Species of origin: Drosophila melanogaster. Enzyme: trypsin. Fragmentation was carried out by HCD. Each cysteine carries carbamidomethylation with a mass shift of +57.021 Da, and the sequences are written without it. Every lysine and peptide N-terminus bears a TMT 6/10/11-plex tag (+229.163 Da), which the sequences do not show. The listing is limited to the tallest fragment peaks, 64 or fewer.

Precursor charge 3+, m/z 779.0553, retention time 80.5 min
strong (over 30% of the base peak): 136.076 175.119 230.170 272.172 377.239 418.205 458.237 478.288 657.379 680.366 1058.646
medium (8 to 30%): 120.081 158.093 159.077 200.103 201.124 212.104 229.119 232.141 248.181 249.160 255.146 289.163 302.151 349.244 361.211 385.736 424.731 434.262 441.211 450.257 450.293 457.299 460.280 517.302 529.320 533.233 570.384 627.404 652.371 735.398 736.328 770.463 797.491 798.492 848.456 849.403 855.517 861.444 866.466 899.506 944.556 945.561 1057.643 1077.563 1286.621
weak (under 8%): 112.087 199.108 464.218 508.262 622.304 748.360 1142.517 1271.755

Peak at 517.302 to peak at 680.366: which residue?
Here the gap is 163.064, a match for tyrosine (Y) with its residue mass of 163.063.

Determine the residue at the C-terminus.
Arginine, symbol R.

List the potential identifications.
#1 MVGYVSAGTVEYLYDPEGR (0.99)

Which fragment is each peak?
y1 at 175.119 | y2 at 232.141 | y4 at 458.237 | y6 at 736.328 | b1 at 361.211 | b2 at 460.280 | b3 at 517.302 | b4 at 680.366 | b6 at 866.466 | y1-NH3 at 158.093 | y4-NH3 at 441.211 | b6-H2O at 848.456 | b9-H2O at 1077.563 | a4 at 652.371 | imm(R-NH3) at 112.087 | imm(Y) at 136.076 | intact tag at 230.170

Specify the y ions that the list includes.
y1, y2, y4 and y6.